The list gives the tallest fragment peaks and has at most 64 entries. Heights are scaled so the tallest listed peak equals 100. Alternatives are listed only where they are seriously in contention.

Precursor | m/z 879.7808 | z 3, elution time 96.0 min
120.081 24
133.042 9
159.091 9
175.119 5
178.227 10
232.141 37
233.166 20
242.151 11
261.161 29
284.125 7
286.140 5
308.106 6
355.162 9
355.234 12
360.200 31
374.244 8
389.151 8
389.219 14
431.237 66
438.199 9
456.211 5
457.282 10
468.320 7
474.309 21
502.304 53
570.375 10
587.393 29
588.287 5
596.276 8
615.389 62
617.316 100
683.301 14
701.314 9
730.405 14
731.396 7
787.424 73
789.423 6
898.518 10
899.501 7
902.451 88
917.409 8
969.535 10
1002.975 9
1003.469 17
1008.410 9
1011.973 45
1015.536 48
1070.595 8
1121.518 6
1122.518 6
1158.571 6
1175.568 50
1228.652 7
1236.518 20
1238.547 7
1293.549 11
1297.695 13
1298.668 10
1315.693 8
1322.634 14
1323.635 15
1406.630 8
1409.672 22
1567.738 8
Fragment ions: 617.316 = y5+, 902.451 = y8+, 787.424 = y7+, 431.237 = y4+, 615.389 = b6+, 502.304 = b5+, 1175.568 = y10+, 1015.536 = y9+, 1011.973 = y19++, 232.141 = y2+, 360.200 = y3+, 587.393 = a6+, 261.161 = b2+, 120.081 = Imm-F, 1409.672 = y12+, 474.309 = a5+, 233.166 = a2+, 1003.469 = y19-NH3++, 1323.635 = y11+ 13C, 730.405 = y6+, 389.219 = int. FLGA, 1322.634 = y11+, 355.234 = int. LGAL, 242.151 = int. LGA, 969.535 = b10+, 133.042 = Imm-C(cam), 159.091 = Imm-W, 355.162 = int. PGEA, 1002.975 = y19-H2O++, 1315.693 = b14+, 389.151 = int. C(cam)LD, 1567.738 = y14+, 374.244 = b3+, 1070.595 = b11+, 284.125 = int. PGE, 1228.652 = b13+, 308.106 = int. FC(cam), 175.119 = y1+, 456.211 = int. PGEAT, 588.287 = y10++, 286.140 = int. LDG
Match: LFLGALPGEATSASFC(cam)LDGLWAQGR
Certainty: 0.99
Modifications: carbamidomethylation on C16; Elemental formula: C119H181N31O35S; Theoretical neutral mass: 2636.3057 Da; Precursor mass error: +5.6 ppm; Bond coverage: 18 of 24; Measured neutral mass: 2636.321 Da

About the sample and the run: The proteins were cleaved with trypsin. Run on Orbitrap Fusion Lumos, fragmented with HCD.